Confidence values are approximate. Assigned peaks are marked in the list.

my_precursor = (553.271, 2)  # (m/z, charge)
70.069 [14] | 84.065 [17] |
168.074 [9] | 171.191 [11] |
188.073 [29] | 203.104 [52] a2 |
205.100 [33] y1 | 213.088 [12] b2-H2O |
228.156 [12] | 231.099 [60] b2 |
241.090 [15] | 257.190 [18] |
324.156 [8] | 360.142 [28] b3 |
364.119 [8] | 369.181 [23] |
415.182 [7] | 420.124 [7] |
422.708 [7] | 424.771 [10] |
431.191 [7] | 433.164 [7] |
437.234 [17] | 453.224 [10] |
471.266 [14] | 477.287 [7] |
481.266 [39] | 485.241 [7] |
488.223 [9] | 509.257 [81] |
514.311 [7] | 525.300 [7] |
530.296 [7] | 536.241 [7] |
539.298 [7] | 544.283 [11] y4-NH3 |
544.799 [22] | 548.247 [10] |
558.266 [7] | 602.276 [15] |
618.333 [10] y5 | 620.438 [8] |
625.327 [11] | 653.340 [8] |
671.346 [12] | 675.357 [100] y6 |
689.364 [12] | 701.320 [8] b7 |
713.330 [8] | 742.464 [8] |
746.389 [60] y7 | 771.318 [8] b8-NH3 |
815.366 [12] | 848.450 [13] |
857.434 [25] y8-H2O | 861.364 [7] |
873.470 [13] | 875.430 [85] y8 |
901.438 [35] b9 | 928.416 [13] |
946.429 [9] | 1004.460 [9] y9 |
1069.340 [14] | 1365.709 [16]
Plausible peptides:
1. TEEAGGRSLW	99%
Modified residues: none; Share of listed intensity explained: 45%; Bonds covered: 7 of 9; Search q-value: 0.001; Source protein: Transmembrane protein 41A (TMEM41A, Q96HV5); Species: Homo sapiens; Neutral mass: 1104.527 Da; Residues whose order the peaks leave open: G6-R7, S8-L9

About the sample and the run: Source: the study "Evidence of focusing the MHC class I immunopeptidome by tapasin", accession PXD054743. The sample was prepared from Homo sapiens. The study asks whether the peptide-editing chaperone tapasin focuses the MHC class I peptide repertoire toward high-affinity ligands. MHC class I peptides were eluted from 721.220 cells engineered to express tapasin and one of three closely related allomorphs: HLA-B*44:02 (tapasin dependent), HLA-B*44:05 (tapasin independent) or HLA-B*44:05 W147A (tapasin dependent). The peptides of each line were fractionated into pools and analysed by mass spectrometry. Recorded for this sample: strain: LCL 721.220; material: B-lymphoblast cell line; genotype: HLA-B*44:05 with tapasin; extract: MHC class I immunoaffinity purified peptides, acid eluted; fraction: 6. These peptides were analyzed without prior protease digestion. Which instrument? TripleTOF 5600.